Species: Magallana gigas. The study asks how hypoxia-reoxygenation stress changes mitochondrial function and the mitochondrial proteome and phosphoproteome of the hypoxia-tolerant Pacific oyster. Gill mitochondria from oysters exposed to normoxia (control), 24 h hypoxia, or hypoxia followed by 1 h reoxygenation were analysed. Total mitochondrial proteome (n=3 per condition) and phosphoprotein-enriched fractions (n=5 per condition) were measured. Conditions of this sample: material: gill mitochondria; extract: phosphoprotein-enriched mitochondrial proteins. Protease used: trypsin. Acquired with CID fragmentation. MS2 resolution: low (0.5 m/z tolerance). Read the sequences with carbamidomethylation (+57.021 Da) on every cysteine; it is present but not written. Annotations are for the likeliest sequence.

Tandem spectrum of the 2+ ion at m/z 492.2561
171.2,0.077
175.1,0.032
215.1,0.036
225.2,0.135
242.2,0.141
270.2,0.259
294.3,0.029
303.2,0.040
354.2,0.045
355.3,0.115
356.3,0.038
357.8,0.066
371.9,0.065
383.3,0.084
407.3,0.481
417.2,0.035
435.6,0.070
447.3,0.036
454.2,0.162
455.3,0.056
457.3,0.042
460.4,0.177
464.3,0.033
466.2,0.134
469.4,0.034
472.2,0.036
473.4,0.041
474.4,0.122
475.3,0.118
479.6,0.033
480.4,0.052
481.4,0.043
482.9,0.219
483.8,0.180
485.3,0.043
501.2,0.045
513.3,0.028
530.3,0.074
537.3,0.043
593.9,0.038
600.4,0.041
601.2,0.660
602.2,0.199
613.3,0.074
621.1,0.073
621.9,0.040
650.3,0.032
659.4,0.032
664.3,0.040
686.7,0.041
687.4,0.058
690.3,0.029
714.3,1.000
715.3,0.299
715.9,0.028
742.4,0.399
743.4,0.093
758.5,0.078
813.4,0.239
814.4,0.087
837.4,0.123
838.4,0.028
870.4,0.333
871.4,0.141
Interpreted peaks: y5 = 714.3, y4 = 601.2, y6++ = 407.3, y7 = 870.4, y5 isotope = 715.3, b3 = 270.2, y6 = 813.4, y4 isotope = 602.2, y3 = 454.2, a3 = 242.2, y7 isotope = 871.4, b7 = 837.4, a4 = 355.3, y6 isotope = 814.4, b4 = 383.3, b2 = 171.2, b5 = 530.3, y3 isotope = 455.3, b6 = 690.3, b7 isotope = 838.4
Interpretation: LGVIM[Oxidation]CFK
Est. probability: 99%
Modified residues: oxidation on M5
Chemical formula: C44H74N10O11S2
Calculated monoisotopic mass: 982.4980 Da
Matched intensity: 60%
Bonds covered: 7 of 7
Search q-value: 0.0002
Residues the ladder does not order: none